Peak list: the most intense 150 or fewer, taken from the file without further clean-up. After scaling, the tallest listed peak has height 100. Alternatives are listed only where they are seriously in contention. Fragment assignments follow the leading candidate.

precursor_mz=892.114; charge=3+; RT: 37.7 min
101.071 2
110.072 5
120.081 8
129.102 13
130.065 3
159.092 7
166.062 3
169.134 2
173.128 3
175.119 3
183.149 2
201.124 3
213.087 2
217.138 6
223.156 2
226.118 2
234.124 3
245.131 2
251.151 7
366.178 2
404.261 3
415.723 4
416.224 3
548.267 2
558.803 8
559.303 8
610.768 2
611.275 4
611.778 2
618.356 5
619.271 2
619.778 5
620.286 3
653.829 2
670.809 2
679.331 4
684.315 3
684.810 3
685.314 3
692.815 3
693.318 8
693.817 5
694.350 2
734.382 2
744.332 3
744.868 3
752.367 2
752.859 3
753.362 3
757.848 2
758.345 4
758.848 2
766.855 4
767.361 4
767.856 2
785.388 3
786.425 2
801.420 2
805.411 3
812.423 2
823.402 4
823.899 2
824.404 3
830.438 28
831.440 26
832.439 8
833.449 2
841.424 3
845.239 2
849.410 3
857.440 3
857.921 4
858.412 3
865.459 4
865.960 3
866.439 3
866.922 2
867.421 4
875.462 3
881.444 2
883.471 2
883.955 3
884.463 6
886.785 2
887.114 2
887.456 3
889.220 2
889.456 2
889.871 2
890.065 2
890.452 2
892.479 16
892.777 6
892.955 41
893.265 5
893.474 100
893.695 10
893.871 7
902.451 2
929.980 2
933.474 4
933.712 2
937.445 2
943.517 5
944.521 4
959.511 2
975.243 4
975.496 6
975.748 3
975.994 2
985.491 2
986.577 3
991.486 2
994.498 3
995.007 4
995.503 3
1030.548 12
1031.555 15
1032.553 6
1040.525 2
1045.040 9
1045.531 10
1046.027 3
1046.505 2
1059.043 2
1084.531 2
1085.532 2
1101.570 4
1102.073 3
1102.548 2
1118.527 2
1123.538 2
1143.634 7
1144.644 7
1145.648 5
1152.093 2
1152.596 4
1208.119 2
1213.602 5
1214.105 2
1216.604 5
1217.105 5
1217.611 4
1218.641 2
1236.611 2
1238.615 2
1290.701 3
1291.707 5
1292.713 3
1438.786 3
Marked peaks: 404.261 [y_3+ +RTK]; 618.356 [y_5+ +VD]; 830.438 [y_7+ +PD]; 415.723 [y_7++]; 943.517 [y_8+ +L]; 1030.548 [y_9+ +S]; 1143.634 [y_10+ +L]; 1290.701 [y_11+ +F]; 251.151 [b_2+ +IH]; 366.178 [b_3+ +D]; 752.367 [b_6+ +KEE]; 823.402 [b_7+ +A]; 937.445 [b_8+ +N]; 1123.538 [b_9+ +W]; 692.815 [b_11++ +NF]; 129.102 [y_1-H2O+]; 812.423 [y_7-H2O+]; 610.768 [b_10-NH3++]; 684.315 [b_11-NH3++]; 757.848 [b_12-NH3++]; 223.156 [a_2+]; 110.072 [imm(H)]; 120.081 [imm(F)]; 159.092 [imm(W)]; 416.224 [y_7++ iso1]; 824.404 [b_7+ iso1]; 831.440 [y_7+ iso1]; 832.439 [y_7+ iso2]; 833.449 [y_7+ iso3]; 944.521 [y_8+ iso1]; 1031.555 [y_9+ iso1]; 1032.553 [y_9+ iso2]; 1144.644 [y_10+ iso1]; 1145.648 [y_10+ iso2]
Suggested sequence: IHDKEEANWNFFLSLPDVDRTK
Chance of being right: 0.99
Chemical formula: C121H180N32O37 | Share of listed intensity explained: 29% | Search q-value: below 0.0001 | Observed mass: 2673.320 Da | Order taken from the database: I1-H2, K4-E6, N10-F11, P16-D17, V18-D19, R20-K22

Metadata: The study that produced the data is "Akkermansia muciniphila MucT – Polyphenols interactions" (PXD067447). The sample was obtained from Akkermansia muciniphila ATCC BAA-835. The sample: strain: MucT (ATCC BAA-835); material: cells; medium: basal medium; treatment: vehicle control; time: 12 h. Proteins were cut into peptides with trypsin. Instrument used: Orbitrap Exploris 480. Fragmentation used: HCD.